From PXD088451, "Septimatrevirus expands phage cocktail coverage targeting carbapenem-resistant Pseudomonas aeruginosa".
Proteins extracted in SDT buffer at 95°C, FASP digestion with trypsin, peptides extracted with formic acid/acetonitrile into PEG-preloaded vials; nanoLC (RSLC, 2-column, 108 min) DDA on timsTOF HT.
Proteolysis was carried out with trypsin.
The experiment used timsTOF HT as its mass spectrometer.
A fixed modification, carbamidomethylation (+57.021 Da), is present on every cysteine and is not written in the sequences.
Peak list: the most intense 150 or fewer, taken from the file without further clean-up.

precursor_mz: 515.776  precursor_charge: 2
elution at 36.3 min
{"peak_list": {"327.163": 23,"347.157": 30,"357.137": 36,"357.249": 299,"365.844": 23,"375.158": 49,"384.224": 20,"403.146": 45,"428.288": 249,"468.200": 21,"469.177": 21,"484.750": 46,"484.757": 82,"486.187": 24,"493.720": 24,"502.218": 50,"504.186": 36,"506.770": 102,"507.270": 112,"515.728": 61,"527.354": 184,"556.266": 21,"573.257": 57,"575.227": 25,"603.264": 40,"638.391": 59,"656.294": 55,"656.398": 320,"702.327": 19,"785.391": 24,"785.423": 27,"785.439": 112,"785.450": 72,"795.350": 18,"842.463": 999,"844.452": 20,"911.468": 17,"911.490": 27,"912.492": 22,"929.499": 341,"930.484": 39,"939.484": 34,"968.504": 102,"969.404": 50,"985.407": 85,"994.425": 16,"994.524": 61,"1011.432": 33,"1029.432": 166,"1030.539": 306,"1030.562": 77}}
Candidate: TSGEEVAPLK (0.99)
Mods: none
Molecular formula: C44H75N11O17
Calculated monoisotopic mass: 1029.5342 Da
Share of listed intensity explained: 73%
Bond coverage: 7 of 9
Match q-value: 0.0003
Marked peaks:
357.249,y3
428.288,y4
527.354,y5
656.398,y6
785.439,y7
842.463,y8
929.499,y9
375.158,b4
504.186,b5
603.264,b6
638.391,y6-H2O
384.224,y7-H2O++
911.490,y9-H2O
357.137,b4-H2O
486.187,b5-H2O
656.294,b7-H2O
347.157,a4
506.770,precursor-H2O++
507.270,precursor-NH3++
1030.539,precursor
403.146,int(SGEE)
912.492,y9-H2O isotope